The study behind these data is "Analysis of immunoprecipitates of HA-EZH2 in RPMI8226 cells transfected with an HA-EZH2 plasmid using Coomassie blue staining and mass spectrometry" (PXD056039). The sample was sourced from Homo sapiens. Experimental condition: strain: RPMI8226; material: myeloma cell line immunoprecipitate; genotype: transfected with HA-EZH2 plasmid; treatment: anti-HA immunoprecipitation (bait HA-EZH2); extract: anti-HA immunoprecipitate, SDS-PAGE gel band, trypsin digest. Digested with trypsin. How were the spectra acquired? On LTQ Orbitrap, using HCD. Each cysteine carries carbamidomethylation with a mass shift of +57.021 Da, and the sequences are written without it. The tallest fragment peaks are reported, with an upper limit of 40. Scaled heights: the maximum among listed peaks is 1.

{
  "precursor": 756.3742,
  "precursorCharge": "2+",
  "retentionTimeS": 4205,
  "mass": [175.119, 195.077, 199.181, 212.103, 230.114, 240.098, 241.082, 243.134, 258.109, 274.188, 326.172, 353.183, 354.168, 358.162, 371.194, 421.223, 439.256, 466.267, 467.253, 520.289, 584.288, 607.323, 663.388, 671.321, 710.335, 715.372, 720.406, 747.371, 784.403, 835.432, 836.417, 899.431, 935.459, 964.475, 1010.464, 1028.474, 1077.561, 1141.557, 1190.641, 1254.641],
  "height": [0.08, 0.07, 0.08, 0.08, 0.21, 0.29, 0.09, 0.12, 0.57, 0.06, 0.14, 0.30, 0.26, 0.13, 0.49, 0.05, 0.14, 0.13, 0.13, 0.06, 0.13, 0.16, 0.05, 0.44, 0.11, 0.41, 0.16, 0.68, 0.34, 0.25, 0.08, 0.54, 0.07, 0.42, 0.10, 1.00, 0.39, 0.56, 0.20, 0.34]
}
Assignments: y(1) 175.119, y(2) 274.188, y(3) 421.223, y(4) 584.288, y(5) 671.321, y(6) 784.403, y(7) 899.431, y(8) 1028.474, y(9) 1141.557, y(10) 1254.641, b(2) 258.109, b(3) 371.194, y(4)-CH4SO 520.289, y(5)-CH4SO 607.323, y(6)-CH4SO 720.406, y(7)-CH4SO 835.432, y(8)-CH4SO 964.475, y(8)-H2O 1010.464, y(9)-CH4SO 1077.561, y(10)-CH4SO 1190.641, b(2)-H2O 240.098, b(2)-NH3 241.082, b(3)-H2O 353.183, b(3)-NH3 354.168, b(4)-H2O 466.267, b(4)-NH3 467.253, b(6)-H2O 710.335, a(2) 230.114, parent-H2O^2+ 747.371, int EI 243.134, int IED 358.162
Ranking: {"QEIIEDLSYM[Oxidation]VR": "99%"}
PTMs: oxidation on M10
Elemental formula: C65H106N16O23S
Monoisotopic mass: 1510.7337 Da
Explained intensity: 89%
Backbone bonds with an ion: 10 of 11
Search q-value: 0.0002
Observed mass: 1510.734 Da